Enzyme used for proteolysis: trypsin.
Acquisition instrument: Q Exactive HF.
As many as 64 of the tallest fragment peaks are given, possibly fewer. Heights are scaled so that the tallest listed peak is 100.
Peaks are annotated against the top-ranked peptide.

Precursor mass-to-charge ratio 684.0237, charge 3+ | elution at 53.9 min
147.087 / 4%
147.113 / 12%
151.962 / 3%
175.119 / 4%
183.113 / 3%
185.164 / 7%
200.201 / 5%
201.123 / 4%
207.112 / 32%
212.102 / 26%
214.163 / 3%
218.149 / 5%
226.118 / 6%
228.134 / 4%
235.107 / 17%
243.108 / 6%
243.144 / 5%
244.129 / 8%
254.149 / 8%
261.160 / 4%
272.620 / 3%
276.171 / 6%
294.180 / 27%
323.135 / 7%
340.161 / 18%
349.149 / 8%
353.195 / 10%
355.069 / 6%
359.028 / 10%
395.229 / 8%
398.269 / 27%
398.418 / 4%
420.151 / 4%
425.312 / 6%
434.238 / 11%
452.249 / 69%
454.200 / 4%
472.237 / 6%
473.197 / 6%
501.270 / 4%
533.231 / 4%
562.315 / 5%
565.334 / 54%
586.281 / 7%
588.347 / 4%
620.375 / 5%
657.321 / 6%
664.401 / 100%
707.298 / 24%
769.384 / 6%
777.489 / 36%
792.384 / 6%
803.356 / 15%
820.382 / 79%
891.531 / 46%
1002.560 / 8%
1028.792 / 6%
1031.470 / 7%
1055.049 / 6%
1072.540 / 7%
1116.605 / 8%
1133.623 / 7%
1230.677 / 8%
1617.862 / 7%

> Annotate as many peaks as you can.
- 147.113: y1
- 207.112: a2
- 212.102: internal PN
- 228.134: internal NI
- 235.107: b2
- 243.108: internal NQ
- 243.144: internal NK
- 244.129: internal KD
- 276.171: y2-H2O
- 294.180: y2
- 340.161: internal PNQ
- 349.149: b3
- 395.229: y3
- 434.238: y4-H2O
- 452.249: y4
- 454.200: internal PNQN
- 472.237: internal KDDL
- 473.197: internal NKDD
- 565.334: y5
- 664.401: y6
- 707.298: b6
- 777.489: y7
- 792.384: a7
- 803.356: b7-NH3
- 820.382: b7
- 891.531: y8
- 1002.560: y9-NH3
- 1031.470: b9
- 1116.605: y10-NH3
- 1133.623: y10
- 1230.677: y11

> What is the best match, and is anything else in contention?
- YANKDDLPNQNIVIGTFK, probability 99%

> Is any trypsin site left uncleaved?
Yes, 1: after K4.

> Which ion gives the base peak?
You are looking at y6 at m/z 664.401, which corresponds to the last 6 residues (VIGTFK), charge 1+.

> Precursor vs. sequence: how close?
Against the calculated m/z of 684.0250, the error is -1.9 ppm.

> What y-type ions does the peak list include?
y1, y2, y3, y4, y5, y6, y7, y8, y10 and y11.